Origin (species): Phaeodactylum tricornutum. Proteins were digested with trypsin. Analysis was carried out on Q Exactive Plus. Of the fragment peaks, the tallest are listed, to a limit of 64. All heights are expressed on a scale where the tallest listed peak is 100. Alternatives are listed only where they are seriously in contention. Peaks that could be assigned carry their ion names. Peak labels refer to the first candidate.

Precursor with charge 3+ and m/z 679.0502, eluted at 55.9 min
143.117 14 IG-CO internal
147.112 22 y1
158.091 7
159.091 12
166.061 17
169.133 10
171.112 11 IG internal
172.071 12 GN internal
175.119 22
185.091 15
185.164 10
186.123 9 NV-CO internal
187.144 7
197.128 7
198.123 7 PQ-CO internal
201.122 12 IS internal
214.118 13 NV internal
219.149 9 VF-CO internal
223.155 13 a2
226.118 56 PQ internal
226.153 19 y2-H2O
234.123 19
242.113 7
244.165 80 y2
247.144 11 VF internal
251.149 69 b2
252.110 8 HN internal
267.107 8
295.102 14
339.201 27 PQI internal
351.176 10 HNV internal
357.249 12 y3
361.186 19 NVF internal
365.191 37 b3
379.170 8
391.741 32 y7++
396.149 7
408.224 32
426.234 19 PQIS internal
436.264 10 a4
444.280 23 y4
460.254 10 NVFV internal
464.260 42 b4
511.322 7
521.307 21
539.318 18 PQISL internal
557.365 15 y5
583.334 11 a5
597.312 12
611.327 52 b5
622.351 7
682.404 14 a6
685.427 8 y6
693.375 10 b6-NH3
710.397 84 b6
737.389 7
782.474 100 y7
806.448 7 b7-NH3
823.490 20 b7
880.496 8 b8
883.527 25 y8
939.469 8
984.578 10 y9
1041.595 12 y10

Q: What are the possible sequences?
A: LHNVFVIGNGTTPQISLPK, 0.99

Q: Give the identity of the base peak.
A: m/z 782.474, ion y7, the last 7 residues (PQISLPK), charge 1+.